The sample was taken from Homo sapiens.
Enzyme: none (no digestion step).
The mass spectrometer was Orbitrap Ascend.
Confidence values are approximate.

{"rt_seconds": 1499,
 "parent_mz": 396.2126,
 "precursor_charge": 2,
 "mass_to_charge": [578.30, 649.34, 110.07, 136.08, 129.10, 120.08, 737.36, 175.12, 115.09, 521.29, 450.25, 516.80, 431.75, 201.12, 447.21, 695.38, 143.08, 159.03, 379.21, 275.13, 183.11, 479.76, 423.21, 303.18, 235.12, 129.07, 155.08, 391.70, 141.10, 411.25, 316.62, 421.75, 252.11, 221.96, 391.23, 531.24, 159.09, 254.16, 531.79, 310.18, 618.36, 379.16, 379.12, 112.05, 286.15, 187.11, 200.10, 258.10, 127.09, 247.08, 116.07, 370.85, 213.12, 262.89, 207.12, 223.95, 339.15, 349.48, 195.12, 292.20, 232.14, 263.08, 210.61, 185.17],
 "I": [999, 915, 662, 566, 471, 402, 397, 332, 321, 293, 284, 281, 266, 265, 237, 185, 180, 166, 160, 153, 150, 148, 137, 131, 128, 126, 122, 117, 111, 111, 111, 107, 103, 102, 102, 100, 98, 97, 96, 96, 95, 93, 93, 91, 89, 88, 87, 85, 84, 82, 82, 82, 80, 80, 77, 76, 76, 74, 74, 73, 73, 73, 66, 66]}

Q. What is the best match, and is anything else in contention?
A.
1. AAAGAFAGR (0.99)

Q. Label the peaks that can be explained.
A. {"y_1+": 175.12, "y_2+": 232.14, "y_3+": 303.18, "y_4+": 450.25, "y_5+": 521.29, "y_6+": 578.30, "y_7+": 649.34, "b_2+": 143.08, "y_3-NH3+": 286.15, "a_2+": 115.09, "AAG internal": 200.10, "imm F": 120.08}